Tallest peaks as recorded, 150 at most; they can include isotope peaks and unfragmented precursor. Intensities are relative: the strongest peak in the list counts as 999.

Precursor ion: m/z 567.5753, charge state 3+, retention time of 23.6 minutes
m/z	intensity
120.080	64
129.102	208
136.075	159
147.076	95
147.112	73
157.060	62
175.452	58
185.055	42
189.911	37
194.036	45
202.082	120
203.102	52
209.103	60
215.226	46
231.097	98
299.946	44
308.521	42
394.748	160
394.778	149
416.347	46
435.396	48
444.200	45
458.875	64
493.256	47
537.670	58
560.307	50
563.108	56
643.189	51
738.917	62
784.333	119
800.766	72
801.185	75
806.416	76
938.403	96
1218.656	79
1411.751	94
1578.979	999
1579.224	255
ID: SNYFHNGPSSSSDSSK (90%)
Chemical formula: C70H101N21O29
Calculated monoisotopic mass: 1699.7074 Da
Precursor mass error: -2.0 ppm
Intensity explained: 22%
Bonds covered: 4 of 15
Observed mass: 1699.704 Da
Annotated peaks:
- 120.080: Imm-F
- 129.102: y1-H2O
- 136.075: Imm-Y
- 147.112: y1
- 185.055: b2-NH3
- 202.082: b2
- 784.333: y8
- 938.403: y10

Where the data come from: Sample organism: Schistosoma mansoni. Recorded for this sample: material: esophageal fragment of adult worm; time: adult, 45 days after mouse infection. Digested with trypsin. Instrument used: Q Exactive HF.